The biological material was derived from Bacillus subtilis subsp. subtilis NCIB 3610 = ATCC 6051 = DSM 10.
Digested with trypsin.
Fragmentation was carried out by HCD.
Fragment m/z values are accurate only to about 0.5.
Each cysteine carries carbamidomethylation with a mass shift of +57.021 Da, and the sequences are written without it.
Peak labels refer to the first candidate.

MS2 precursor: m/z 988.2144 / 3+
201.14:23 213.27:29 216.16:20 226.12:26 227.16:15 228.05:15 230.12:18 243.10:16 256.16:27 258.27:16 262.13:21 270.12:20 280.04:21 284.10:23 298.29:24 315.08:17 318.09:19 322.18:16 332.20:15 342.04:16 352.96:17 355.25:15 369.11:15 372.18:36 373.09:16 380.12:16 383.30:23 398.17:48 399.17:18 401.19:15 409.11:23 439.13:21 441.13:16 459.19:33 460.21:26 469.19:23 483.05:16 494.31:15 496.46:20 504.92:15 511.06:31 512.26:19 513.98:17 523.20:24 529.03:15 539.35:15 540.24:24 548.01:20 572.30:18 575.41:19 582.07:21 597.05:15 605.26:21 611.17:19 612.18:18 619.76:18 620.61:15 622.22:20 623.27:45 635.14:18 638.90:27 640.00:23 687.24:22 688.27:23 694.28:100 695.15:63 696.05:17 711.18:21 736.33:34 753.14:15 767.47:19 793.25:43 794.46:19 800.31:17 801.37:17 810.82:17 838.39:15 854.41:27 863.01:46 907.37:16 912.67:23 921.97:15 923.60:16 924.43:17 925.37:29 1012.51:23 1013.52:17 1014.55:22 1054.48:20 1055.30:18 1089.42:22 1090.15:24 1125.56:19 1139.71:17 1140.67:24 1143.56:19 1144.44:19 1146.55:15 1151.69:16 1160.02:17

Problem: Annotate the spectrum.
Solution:
- b3, 322.18
- y3, 372.18
- b4, 409.11
- y4, 459.19
- y5, 572.30
- b6-H2O, 605.26
- b12^2, 619.76
- b6, 623.27
- y6, 687.24
- b7, 736.33
- b8, 793.25
- y7, 800.31
- y16^2, 863.01
- y17^2, 912.67
- b9, 924.43
- y9, 1014.55
- y10-H2O, 1125.56
- y10, 1143.56

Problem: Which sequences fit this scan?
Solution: IAHSTLLGMTNVPATQLAETLIDISPKK, 99%